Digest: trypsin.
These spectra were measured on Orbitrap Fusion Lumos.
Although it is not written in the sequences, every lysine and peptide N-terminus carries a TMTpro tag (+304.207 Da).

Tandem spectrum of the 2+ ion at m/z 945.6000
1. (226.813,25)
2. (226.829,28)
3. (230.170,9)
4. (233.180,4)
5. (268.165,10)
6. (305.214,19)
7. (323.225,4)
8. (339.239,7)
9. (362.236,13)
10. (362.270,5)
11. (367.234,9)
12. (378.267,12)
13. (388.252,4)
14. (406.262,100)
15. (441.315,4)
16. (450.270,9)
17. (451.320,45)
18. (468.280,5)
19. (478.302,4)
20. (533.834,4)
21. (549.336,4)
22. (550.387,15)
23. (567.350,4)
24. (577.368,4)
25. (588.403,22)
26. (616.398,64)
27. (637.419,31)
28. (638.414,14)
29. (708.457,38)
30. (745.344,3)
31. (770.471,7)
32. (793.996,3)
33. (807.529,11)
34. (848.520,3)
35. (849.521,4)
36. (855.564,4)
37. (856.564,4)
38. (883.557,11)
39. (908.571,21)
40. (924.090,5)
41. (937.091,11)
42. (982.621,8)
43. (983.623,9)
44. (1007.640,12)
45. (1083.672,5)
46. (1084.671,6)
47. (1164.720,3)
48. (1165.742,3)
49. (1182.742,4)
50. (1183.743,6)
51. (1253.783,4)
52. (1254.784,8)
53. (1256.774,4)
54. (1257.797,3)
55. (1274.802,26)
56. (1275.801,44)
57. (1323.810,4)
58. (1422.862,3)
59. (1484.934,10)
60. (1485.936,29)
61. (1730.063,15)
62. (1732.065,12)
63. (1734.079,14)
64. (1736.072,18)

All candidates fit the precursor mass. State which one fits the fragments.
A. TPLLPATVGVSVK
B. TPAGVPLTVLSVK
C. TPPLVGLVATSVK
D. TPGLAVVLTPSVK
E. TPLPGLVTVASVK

Answer: E
b and y ions that find a matching peak: 8 for A, 6 for B, 8 for C, 6 for D and 17 for E.

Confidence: 99%
Assigned peaks:
y1	451.320
y2	550.387
y3	637.419
y4	708.457
y5	807.529
y6	908.571
y7	1007.640
y10	1274.802
y12	1484.934
b1	406.262
b3	616.398
b5	770.471
b6	883.557
b7	982.621
b8	1083.672
b9	1182.742
b10	1253.783
b9-H2O	1164.720
a1	378.267
a3	588.403
a6	855.564
prec-NH3²⁺	937.091
internal LPG	268.165
internal PGLV	367.234
internal PGLVT	468.280
internal PLPGL	478.302
internal PGLVTV	567.350
internal PLPGLV	577.368
whole tag	305.214
b7 13C	983.623
b8 13C	1084.671